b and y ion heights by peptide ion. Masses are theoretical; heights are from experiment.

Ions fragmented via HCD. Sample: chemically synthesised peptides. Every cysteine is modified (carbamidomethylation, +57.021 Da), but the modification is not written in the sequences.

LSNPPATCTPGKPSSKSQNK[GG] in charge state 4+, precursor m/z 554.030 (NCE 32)
633.651 [100] y17 3+
601.300 [44] y16 3+
989.501 [38] y8
901.447 [36] y16 2+
495.254 [24] y8 2+
636.339 [22] y11 2+
817.402 [14] y14 2+
201.123 [13] b2
261.156 [11] y1
852.920 [11] y15 2+
892.448 [9] y7
315.166 [8] b3
686.863 [8] y12 2+
766.878 [8] y13 2+
949.973 [7] y17 2+
375.199 [6] y2
580.309 [5] b6
805.416 [4] y6
545.270 [3] y14 3+
559.302 [3] y9 2+
1271.670 [3] y11
240.133 [2] y5 3+
412.219 [2] b4
424.562 [2] y11 3+

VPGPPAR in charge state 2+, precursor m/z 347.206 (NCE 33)
497.283 [100] y5
440.262 [37] y4
220.634 [35] y4 2+
297.672 [32] y6 2+
175.119 [30] y1
343.209 [27] y3
594.336 [27] y6
197.128 [4] b2
246.156 [2] y2

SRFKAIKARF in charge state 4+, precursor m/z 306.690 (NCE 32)
393.224 [100] y3
521.319 [67] y4
244.140 [45] b2
519.304 [28] b4
590.341 [28] b5
295.674 [25] b5 2+
322.187 [20] y2
634.404 [11] y5
391.209 [10] b3
705.441 [8] y6
317.705 [6] y5 2+
353.224 [6] y6 2+
261.163 [5] y4 2+
166.086 [4] y1
260.156 [3] b4 2+
352.216 [3] b6 2+
417.271 [2] y7 2+
703.425 [2] b6
379.573 [1] y9 3+